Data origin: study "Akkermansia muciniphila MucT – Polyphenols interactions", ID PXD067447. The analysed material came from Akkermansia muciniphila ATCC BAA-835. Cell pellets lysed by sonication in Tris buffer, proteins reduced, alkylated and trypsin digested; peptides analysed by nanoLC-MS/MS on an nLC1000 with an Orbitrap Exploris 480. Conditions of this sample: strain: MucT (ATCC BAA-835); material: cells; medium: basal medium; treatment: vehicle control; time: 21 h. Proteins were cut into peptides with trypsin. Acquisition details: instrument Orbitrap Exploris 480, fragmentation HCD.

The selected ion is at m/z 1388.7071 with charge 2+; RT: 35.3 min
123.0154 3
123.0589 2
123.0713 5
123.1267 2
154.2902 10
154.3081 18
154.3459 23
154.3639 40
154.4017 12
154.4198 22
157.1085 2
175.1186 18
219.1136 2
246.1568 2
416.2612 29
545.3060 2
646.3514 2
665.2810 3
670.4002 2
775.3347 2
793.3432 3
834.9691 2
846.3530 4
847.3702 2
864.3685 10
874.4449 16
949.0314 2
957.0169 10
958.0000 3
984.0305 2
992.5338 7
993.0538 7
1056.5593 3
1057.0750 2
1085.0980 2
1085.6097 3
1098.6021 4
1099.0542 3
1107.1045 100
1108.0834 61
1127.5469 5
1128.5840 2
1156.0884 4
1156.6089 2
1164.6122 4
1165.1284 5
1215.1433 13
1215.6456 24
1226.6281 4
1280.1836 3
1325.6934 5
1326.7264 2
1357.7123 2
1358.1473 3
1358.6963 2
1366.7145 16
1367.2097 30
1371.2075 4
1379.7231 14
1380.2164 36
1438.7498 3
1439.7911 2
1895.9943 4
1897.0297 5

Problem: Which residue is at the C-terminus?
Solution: Arginine, written R.

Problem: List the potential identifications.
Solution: AFETDTQAPFGGVIVVNRPMTEGLAR (0.99)

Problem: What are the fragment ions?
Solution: {"157.1085": "y1-H2O", "175.1186": "y1", "219.1136": "b2", "246.1568": "y2", "416.2612": "y4", "545.3060": "y5", "646.3514": "y6", "665.2810": "b6", "775.3347": "b7-H2O", "793.3432": "b7", "834.9691": "y16++", "846.3530": "b8-H2O", "864.3685": "b8", "874.4449": "y8", "957.0169": "y18++", "984.0305": "y19-NH3++", "992.5338": "y19++", "1056.5593": "y20++", "1098.6021": "y21-NH3++", "1107.1045": "y21++", "1127.5469": "y10-NH3", "1156.0884": "y22-NH3++", "1164.6122": "y22++", "1215.1433": "y23++", "1215.6456": "y23++ isotope", "1226.6281": "y11-NH3", "1325.6934": "y12-NH3", "1379.7231": "precursor-H2O++", "1380.2164": "precursor-NH3++", "1895.9943": "y18-NH3"}

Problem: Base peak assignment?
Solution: m/z 1107.1045, ion y21++, the last 21 residues (TQAPFGGVIVVNRPMTEGLAR), charge 2+.